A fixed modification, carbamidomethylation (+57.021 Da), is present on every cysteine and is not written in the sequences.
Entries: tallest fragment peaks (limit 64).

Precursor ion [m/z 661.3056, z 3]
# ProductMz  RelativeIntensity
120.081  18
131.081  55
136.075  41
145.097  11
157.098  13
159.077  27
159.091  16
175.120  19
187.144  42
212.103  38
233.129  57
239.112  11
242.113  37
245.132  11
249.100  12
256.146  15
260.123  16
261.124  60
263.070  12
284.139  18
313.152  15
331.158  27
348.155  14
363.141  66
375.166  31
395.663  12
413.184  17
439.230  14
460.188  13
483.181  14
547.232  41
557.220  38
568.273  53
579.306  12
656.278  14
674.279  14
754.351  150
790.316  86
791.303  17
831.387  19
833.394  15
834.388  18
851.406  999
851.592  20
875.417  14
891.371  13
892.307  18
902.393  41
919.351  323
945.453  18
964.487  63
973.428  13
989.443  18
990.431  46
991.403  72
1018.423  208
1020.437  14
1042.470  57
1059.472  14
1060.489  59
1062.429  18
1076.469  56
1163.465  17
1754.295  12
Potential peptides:
  [Gln->pyro-Glu]-QHNPSNEEVIPWETYR - 0.99
PTMs: cyclisation to pyroglutamate on the N-terminus | Chemical formula: C88H124N24O29 | Intensity explained: 69% | Cleavages seen: 12 of 15 | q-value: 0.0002 | Measured neutral mass: 1980.895 Da | Order not fixed by the main ion series: Q1-H2, N6-E7, T14-Y15
Fragment ions:
  175.120 y1
  439.230 y3
  568.273 y4
  754.351 y5
  851.406 y6
  964.487 y7
  249.100 b2
  363.141 b3
  460.188 b4
  547.232 b5
  790.316 b7
  395.663 b7(2+)
  919.351 b8
  1018.423 b9
  833.394 y6-H2O
  834.388 y6-NH3
  990.431 a9
  212.103 int(NP)
  256.146 int(PW-CO)
  284.139 int(PW)
  413.184 int(PWE)
  557.220 int(PSNEE)
  136.075 immonium Y
  159.091 immonium W

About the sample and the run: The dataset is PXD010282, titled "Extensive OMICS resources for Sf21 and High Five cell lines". Species listed for the study: Spodoptera frugiperda and Trichoplusia ni. Sample details: strain: High Five; material: cells; extract: tryptic peptides, high pH reversed-phase prefractionated; method: MaxQuant Andromeda peak list, HCD FTMS. Proteins were proteolysed with trypsin. Fragment peaks have been charge-reduced to 1+ wherever their charge could be determined.